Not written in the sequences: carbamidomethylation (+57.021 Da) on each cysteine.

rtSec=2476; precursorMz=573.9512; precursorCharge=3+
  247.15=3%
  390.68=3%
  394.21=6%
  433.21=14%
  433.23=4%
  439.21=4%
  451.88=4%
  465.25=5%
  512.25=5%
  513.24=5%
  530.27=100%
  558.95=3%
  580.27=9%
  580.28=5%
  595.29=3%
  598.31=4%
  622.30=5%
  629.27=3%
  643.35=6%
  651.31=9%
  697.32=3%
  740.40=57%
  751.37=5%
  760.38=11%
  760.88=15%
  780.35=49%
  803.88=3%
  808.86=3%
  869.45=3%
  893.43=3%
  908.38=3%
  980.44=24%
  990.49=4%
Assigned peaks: 433.21 -> y4; 465.25 -> internal-PPAQA; 513.24 -> y5-17; 530.27 -> y5; 580.27 -> internal-PPAQAD; 643.35 -> y6; 740.40 -> y7; 751.37 -> y15-18^2; 760.38 -> y15^2; 760.88 -> y15^2 13C; 780.35 -> b8; 869.45 -> y8; 980.44 -> b10
Best hit: AEPPAQADAEPLPSGNR
Estimated confidence: fairly confident
Could also be: n/a
Molecular formula: C72H114N22O27
Precursor mass error: +5.5 ppm
Intensity explained: 80%
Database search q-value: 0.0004
Observed mass: 1718.832 Da

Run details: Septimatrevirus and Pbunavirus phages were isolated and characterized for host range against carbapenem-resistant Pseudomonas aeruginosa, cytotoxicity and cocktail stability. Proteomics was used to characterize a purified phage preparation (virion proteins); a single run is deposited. Proteins were digested with trypsin. The instrument was timsTOF HT.